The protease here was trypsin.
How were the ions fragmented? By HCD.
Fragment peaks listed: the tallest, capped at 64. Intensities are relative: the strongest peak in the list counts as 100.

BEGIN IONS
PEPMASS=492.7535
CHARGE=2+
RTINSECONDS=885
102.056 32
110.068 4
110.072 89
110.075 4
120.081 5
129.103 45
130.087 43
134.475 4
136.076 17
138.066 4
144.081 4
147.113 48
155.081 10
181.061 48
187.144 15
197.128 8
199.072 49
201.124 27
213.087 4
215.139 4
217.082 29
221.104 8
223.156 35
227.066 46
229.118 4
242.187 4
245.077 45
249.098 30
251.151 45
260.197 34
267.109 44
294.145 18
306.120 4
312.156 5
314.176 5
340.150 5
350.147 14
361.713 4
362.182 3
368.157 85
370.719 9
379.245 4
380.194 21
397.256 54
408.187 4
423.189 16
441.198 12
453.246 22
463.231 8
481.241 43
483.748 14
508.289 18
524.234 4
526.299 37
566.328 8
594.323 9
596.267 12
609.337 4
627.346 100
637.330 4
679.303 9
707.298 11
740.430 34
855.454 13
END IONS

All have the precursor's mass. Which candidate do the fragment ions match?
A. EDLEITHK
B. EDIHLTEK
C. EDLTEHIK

Select C (EDLTEHIK).

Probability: 99%
Ions assigned:
m/z 147.113: y1
m/z 260.197: y2
m/z 397.256: y3
m/z 526.299: y4
m/z 627.346: y5
m/z 314.176: y5(2+)
m/z 740.430: y6
m/z 370.719: y6(2+)
m/z 855.454: y7
m/z 245.077: b2
m/z 129.103: y1-H2O
m/z 130.087: y1-NH3
m/z 242.187: y2-H2O
m/z 379.245: y3-H2O
m/z 508.289: y4-H2O
m/z 609.337: y5-H2O
m/z 361.713: y6-H2O(2+)
m/z 227.066: b2-H2O
m/z 340.150: b3-H2O
m/z 441.198: b4-H2O
m/z 707.298: b6-H2O
m/z 102.056: a1
m/z 217.082: a2
m/z 483.748: p-H2O(2+)
m/z 187.144: int. LT-CO
m/z 197.128: int. LT-H2O
m/z 201.124: int. DL-CO
m/z 215.139: int. LT
m/z 223.156: int. HI-CO
m/z 229.118: int. DL
m/z 249.098: int. EH-H2O
m/z 251.151: int. HI
m/z 267.109: int. EH
m/z 350.147: int. TEH-H2O
m/z 362.182: int. EHI-H2O
m/z 368.157: int. TEH
m/z 380.194: int. EHI
m/z 481.241: int. LTEH
m/z 110.072: H immonium